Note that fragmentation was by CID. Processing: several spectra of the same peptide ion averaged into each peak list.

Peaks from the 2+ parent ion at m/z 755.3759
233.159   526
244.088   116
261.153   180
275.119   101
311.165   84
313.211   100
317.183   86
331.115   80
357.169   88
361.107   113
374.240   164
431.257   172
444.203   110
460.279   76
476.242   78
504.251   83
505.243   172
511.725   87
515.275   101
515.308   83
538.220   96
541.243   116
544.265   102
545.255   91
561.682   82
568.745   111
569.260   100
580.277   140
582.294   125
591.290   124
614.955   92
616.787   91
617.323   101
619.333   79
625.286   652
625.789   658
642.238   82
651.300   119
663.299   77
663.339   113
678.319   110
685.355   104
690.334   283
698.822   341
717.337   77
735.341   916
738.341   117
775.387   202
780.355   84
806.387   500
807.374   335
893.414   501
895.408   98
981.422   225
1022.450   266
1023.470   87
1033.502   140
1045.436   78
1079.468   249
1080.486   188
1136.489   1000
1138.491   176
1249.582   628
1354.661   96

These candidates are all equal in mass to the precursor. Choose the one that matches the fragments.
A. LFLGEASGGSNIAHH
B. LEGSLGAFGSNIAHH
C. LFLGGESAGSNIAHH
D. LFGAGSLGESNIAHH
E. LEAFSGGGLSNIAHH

It's C: LFLGGESAGSNIAHH.

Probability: 99%
Fragment annotation: a2 at 233.159, GGE internal at 244.088, b2 at 261.153, y2-H2O at 275.119, GGES internal at 331.115, LGGE internal at 357.169, b3 at 374.240, b4 at 431.257, y10++ at 511.725, y12++ at 568.745, y5 at 591.290, y13-NH3++ at 616.787, b6 at 617.323, y13++ at 625.286, y13++ 13C at 625.789, y6 at 678.319, y14++ at 698.822, y7-H2O at 717.337, y7 at 735.341, b8 at 775.387, y8 at 806.387, y9 at 893.414, y10 at 1022.450, b11 at 1033.502, y11 at 1079.468, y11 13C at 1080.486, y12 at 1136.489, y13 at 1249.582, b14 at 1354.661